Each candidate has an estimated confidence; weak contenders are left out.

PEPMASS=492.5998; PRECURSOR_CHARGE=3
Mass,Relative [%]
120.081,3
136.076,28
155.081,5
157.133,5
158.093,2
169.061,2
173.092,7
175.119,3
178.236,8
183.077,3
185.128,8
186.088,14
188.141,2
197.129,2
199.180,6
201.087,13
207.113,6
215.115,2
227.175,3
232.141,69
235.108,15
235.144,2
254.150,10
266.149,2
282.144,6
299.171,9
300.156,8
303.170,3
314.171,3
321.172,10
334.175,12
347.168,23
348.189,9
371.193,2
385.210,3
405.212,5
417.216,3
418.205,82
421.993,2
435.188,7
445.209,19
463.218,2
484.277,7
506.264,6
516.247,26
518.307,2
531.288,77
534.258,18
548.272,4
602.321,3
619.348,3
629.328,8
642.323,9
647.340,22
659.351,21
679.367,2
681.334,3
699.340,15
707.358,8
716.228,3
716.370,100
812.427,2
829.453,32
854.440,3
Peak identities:
  175.119 y1
  232.141 y2
  347.168 y3
  418.205 y4
  531.288 y5
  266.149 y5++
  659.351 y6
  716.370 y7
  829.453 y8
  201.087 b2
  300.156 b3
  463.218 b4
  534.258 b5
  647.340 b6
  158.093 y1-NH3
  215.115 y2-NH3
  642.323 y6-NH3
  321.172 y6-H2O++
  699.340 y7-NH3
  812.427 y8-NH3
  183.077 b2-H2O
  282.144 b3-H2O
  445.209 b4-H2O
  516.247 b5-H2O
  629.328 b6-H2O
  173.092 a2
  506.264 a5
  619.348 a6
  157.133 AL-CO internal
  185.128 AL internal
  186.088 GQ internal
  199.180 LL-CO internal
  207.113 YA-CO internal
  227.175 LL internal
  235.108 YA internal
  299.171 LGQ internal
  334.175 AVY internal
  348.189 YAL internal
  405.212 AVYA internal
  136.076 Y immonium
Rank 1: EAVYALLGQLADGR
Match confidence: 0.99
Formula: C65H106N18O21
Theoretical neutral mass: 1474.7780 Da
Cleavages seen: 12 of 13
Neutral mass: 1474.778 Da
Residues the ladder does not order: E1-A2

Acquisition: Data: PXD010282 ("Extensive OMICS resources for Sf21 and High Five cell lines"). The study covers Spodoptera frugiperda and Trichoplusia ni. Sample details: strain: High Five; material: cells; extract: tryptic peptides, high pH reversed-phase prefractionated; method: MaxQuant Andromeda peak list, HCD FTMS. The digesting enzyme was trypsin. Note that fragments of known charge are reported as if singly charged.